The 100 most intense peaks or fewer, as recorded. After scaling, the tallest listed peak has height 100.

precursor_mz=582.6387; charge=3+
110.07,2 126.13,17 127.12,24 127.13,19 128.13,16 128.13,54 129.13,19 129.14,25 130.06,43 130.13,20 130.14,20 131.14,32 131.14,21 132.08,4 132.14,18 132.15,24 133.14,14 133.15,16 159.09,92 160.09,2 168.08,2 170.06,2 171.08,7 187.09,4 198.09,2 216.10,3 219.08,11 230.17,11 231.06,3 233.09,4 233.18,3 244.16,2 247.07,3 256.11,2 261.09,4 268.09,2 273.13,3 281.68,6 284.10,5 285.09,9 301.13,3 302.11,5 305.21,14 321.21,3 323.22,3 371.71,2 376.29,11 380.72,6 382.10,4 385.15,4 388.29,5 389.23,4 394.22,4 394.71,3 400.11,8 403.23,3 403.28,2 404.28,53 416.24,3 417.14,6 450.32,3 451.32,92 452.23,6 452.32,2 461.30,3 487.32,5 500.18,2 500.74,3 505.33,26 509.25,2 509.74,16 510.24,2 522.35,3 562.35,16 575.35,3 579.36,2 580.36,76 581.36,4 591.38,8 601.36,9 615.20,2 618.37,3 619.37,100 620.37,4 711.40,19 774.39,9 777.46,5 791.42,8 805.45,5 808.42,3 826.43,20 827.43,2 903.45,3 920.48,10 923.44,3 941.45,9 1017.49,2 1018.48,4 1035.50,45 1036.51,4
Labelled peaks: 451.32 (y1); 580.36 (y2); 711.40 (y3); 826.43 (y4); 941.45 (y5); 404.28 (b1); 505.33 (b2); 619.37 (b3); 805.45 (b4); 920.48 (b5); 1035.50 (b6); 562.35 (y2-H2O); 281.68 (y2-H2O²⁺); 808.42 (y4-H2O); 923.44 (y5-H2O); 487.32 (b2-H2O); 601.36 (b3-H2O); 903.45 (b5-NH3); 1017.49 (b6-H2O); 1018.48 (b6-NH3); 376.29 (a1); 591.38 (a3); 777.46 (a4); 198.09 (internal TN-H2O); 216.10 (internal TN); 219.08 (internal DM-CO); 231.06 (internal DD); 233.09 (internal ME-CO); 247.07 (internal DM); 261.09 (internal ME); 273.13 (internal NW-CO); 301.13 (internal NW); 302.11 (internal WD); 417.14 (internal WDD); 159.09 (W immonium); 305.21 (cleaved tag); 126.13 (reporter); 127.12 (reporter); 127.13 (reporter); 128.13 (reporter); 128.13 (reporter); 129.13 (reporter); 129.14 (reporter); 130.13 (reporter); 130.14 (reporter); 131.14 (reporter); 131.14 (reporter); 132.14 (reporter); 132.15 (reporter); 133.14 (reporter); 133.15 (reporter); 160.09 (W immonium iso1); 452.32 (y1 iso1); 581.36 (y2 iso1); 620.37 (b3 iso1); 827.43 (y4 iso1); 1036.51 (b6 iso1)
Interpretation: [+304.2071]-VTNWDDMEK[+304.2071] [99%]
PTMs: a TMTpro tag on the N-terminus and a TMTpro tag on K9
Precursor error: -0.5 ppm
Bond coverage: 8 of 8
Specificity: one end was not made by the enzyme

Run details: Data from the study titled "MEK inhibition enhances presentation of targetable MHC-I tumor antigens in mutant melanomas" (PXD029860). Sample organism: Homo sapiens. The sample: strain: SK-MEL-28; material: melanoma cells. Proteolysis was carried out with trypsin. Fragmentation by HCD; spectra measured on Orbitrap Exploris 480.